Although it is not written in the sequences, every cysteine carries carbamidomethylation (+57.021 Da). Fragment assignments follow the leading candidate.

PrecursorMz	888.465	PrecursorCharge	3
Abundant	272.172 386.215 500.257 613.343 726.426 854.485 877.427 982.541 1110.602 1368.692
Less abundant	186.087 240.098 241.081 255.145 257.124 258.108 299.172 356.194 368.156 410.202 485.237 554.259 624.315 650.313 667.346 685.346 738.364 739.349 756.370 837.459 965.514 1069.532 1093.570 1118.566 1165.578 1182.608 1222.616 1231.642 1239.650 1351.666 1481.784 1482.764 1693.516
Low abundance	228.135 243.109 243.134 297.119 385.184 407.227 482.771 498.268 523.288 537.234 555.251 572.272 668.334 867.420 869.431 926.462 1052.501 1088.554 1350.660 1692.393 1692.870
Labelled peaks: y2 272.172, y3 386.215, y4 500.257, y5 613.343, y6 726.426, y7 854.485, y8 982.541, y9 1110.602, y10 1239.650, y11 1368.692, y12 1481.784, b2 228.135, b3 356.194, b4 485.237, b5 572.272, b6 685.346, b10 1069.532, b11 1182.608, y2-NH3 255.145, y7-NH3 837.459, y8-NH3 965.514, y9-NH3 1093.570, y10-NH3 1222.616, y11-H2O 1350.660, y11-NH3 1351.666, b5-H2O 554.259, b6-H2O 667.346, b6-NH3 668.334, b8-NH3 867.420, b10-NH3 1052.501, b11-NH3 1165.578, int(QG) 186.087, int(QE-H2O) 240.098, int(NQ) 243.109, int(IE) 243.134, int(QQ) 257.124, int(QE) 258.108, int(GQL) 299.172, int(QQQ) 385.184, int(QQQL) 498.268
Sequence: LNQESIAQGQLIEEQQQLINNPR
Confidence in the match: 99%
Share of listed intensity explained: 80%; Bond coverage: 17 of 22; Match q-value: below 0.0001; Species: Drosophila melanogaster; Neutral mass: 2662.373 Da; Residues whose order the peaks leave open: L1-N2, A7-Q10, P22-R23

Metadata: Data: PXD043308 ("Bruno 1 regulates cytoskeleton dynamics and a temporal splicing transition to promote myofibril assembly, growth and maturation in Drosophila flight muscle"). The biological source of the sample is Drosophila melanogaster. Sample details: material: flight muscle. Digestion enzyme: trypsin. The measurements used Q Exactive HF as the mass spectrometer and HCD for fragmentation.